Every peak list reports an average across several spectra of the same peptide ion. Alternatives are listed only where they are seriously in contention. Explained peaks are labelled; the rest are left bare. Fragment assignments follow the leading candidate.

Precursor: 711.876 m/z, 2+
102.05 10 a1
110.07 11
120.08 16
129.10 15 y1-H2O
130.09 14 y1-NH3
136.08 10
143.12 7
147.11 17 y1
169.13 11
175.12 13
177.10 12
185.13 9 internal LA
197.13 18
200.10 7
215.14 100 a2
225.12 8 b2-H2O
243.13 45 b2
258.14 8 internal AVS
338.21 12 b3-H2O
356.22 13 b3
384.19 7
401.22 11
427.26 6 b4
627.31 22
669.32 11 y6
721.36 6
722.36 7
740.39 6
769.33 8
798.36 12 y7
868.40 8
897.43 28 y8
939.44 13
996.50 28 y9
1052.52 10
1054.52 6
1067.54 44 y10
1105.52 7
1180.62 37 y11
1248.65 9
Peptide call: EILAVVEAVSNEK and a sodium ion in place of a proton (+21.982 Da), position not fixed by the fragments (99%)
Protein: Transcription termination/antitermination protein NusA (nusA, P0AFF6)

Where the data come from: Sample origin: Escherichia coli. Fragment ions were generated by HCD.